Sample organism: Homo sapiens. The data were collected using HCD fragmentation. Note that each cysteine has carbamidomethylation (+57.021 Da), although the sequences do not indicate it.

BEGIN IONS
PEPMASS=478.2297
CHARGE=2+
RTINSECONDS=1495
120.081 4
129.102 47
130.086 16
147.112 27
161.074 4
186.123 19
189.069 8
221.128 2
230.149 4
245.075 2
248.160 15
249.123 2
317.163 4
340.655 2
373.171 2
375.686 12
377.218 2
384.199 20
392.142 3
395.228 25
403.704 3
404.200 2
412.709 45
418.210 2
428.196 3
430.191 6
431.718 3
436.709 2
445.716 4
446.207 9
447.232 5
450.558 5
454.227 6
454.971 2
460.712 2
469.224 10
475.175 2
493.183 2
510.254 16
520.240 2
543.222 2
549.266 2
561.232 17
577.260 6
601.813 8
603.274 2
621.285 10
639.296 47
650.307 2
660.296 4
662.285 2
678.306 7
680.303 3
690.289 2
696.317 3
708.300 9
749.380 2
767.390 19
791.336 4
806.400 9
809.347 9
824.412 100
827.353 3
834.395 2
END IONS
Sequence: MGKEDFTK, 99%
Theoretical neutral mass: 954.4481 Da | Mass error: -3.4 ppm | Explained intensity: 88% | Backbone bonds with an ion: 7 of 7 | Protein: Dihydropyrimidinase-related protein 5 (DPYSL5, Q9BPU6) | Neutral mass: 954.445 Da | Stretches of unproven order: none
Fragment ions: 824.412 y7+, 639.296 y5+, 129.102 y1-H2O+, 412.709 y7++, 147.112 y1+, 395.228 y3+, 384.199 y6++, 186.123 GK internal, 767.390 y6+, 561.232 b5+, 130.086 y1-NH3+, 510.254 y4+, 248.160 y2+, 375.686 y6-NH3++, 621.285 y5-H2O+, 469.224 precursor-H2O++, 446.207 b4+, 806.400 y7-H2O+, 809.347 b7+, 708.300 b6+, 189.069 b2+, 430.191 GKED internal, 230.149 y2-H2O+, 791.336 b7-H2O+, 161.074 a2+, 317.163 b3+, 120.081 Imm-F, 428.196 b4-H2O+, 392.142 EDF internal, 680.303 a6+, 403.704 y7-H2O++, 373.171 KED internal, 377.218 y3-H2O+, 543.222 b5-H2O+, 749.380 y6-H2O+, 520.240 KEDF internal, 249.123 FT internal, 690.289 b6-H2O+, 418.210 a4+, 245.075 ED internal, 221.128 FT-CO internal, 404.200 y7-NH3++